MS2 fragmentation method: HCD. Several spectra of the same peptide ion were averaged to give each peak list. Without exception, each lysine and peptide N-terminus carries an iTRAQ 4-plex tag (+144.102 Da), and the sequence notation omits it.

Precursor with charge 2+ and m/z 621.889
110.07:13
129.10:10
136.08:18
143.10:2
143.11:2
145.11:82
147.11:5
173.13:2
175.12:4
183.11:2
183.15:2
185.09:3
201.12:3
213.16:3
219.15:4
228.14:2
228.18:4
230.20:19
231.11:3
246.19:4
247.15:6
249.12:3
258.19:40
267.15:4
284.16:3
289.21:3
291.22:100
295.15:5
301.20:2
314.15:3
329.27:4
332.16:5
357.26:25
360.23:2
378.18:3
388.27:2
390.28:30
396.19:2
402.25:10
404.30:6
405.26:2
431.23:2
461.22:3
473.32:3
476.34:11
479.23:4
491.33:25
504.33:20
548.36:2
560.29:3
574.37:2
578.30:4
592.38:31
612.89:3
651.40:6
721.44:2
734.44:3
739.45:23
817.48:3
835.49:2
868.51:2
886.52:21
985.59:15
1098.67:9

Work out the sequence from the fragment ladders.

The precursor is at m/z 621.889, its charge is 2+, and its neutral mass is 1241.763 Da.

In the y series, reading runs from the C-terminus and begins at water plus a proton (19.018):
y1 291.22: +272.20 = K(+144.10)
y2 390.28: +99.06 = V
y3 491.33: +101.05 = T
y4 592.38: +101.05 = T
y5 739.45: +147.07 = F
y6 886.52: +147.07 = F
y7 985.59: +99.07 = V
Difference between MH+ and the last y ion: 257.18 = L/I with the terminal +144.10

Reading the b ions from the N-terminus, with a proton (1.007) as the start:
b1 258.19: +257.18 = L/I with the terminal +144.10
b2 357.26: +99.07 = V
b3 504.33: +147.07 = F
b4 651.40: +147.07 = F

For the matched peptide, IVFFTTVK, the calculated mass is 1241.763 Da. The mass differences alone cannot distinguish L from I.

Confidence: secure, 99%
Marked peaks:
- y1, 291.22
- y2, 390.28
- y3, 491.33
- y4, 592.38
- y5, 739.45
- y6, 886.52
- y7, 985.59
- b1, 258.19
- b2, 357.26
- b3, 504.33
- b4, 651.40
- y3-H2O, 473.32
- y4-H2O, 574.37
- y5-H2O, 721.44
- y6-H2O, 868.51
- b5-H2O, 734.44
- b6-H2O, 835.49
- a1, 230.20
- a2, 329.27
- a3, 476.34
- parent-H2O++, 612.89
- TV-CO internal, 173.13
- TV-H2O internal, 183.11
- TV internal, 201.12
- VF-CO internal, 219.15
- FT-H2O internal, 231.11
- VF internal, 247.15
- FT internal, 249.12
- FF-CO internal, 267.15
- FF internal, 295.15
- FFT-H2O internal, 378.18
- FFT internal, 396.19
- intact tag, 145.11